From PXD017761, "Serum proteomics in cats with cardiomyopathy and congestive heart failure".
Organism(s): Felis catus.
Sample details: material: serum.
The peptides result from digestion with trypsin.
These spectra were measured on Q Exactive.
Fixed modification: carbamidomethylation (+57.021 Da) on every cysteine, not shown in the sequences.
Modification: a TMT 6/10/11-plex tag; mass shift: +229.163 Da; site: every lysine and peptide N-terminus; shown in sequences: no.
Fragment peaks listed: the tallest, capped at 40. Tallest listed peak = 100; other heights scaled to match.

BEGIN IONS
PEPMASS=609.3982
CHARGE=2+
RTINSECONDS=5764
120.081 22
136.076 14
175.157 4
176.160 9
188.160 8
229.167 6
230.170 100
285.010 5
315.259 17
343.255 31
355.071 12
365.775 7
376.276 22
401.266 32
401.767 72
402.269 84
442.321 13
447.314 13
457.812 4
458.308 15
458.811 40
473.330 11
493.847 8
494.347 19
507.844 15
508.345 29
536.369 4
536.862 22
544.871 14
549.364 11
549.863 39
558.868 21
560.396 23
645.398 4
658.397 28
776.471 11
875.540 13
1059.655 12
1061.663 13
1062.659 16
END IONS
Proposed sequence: LVTDLAK 0.99
Formula: C50[13C]8H102N10[15N]2O15
Calculated mass: 1216.7797 Da
Precursor error: +1.8 ppm
Share of listed intensity explained: 32%
Bonds covered: 5 of 6
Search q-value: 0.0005
Protein: Albumin (ALB, P49064)
Order not fixed by the main ion series: T3-D4
Interpreted peaks:
376.276 y1
447.314 y2
560.396 y3
776.471 y5
875.540 y6
343.255 b1
442.321 b2
658.397 b4
315.259 a1
230.170 whole tag